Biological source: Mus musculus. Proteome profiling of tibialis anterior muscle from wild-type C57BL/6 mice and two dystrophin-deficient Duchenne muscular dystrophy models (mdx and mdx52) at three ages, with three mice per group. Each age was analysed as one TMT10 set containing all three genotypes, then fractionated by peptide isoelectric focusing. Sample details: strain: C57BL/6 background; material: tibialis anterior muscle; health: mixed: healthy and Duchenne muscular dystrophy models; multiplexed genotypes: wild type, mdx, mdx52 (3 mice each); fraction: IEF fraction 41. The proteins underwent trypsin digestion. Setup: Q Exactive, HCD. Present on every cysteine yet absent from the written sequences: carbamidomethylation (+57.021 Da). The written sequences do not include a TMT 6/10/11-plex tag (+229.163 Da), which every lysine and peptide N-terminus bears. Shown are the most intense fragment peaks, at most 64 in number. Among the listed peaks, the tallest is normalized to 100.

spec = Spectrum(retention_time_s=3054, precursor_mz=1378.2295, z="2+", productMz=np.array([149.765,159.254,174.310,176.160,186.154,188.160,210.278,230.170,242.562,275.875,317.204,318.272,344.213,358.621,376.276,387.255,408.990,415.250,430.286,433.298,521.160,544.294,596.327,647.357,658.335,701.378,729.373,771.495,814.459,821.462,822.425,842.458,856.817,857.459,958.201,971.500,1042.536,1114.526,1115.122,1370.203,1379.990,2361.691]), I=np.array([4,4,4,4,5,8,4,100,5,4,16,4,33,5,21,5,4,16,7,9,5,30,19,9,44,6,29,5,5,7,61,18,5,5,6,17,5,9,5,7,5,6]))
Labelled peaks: {"376.276": "y1 +K", "433.298": "y2 +G", "596.327": "y3 +M[+31.9898]", "822.425": "y5 +PE", "1114.526": "y7 +YE", "857.459": "y10²⁺ +LKE", "344.213": "b1 +N", "415.250": "b2 +A", "544.294": "b3 +E", "658.335": "b4 +N", "729.373": "b5 +A", "842.458": "b6 +I", "971.500": "b7 +E", "1042.536": "b8 +A", "821.462": "b11²⁺ +LKE", "387.255": "a2", "701.378": "a5", "814.459": "a6", "230.170": "tag ion"}
Interpretation: NAENAIEALKEYEPEM[+31.9898]GK
Conf.: probable, 90%
Mods: dioxidation on M16; Molecular formula: C111[13C]12H198N25[15N]3O40S; Calculated monoisotopic mass: 2754.4354 Da; Error: +3.3 ppm; Intensity explained: 77%; Bonds covered: 13 of 17; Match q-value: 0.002; Measured neutral mass: 2754.444 Da; Residues the ladder does not order: L9-E11, Y12-E13, P14-E15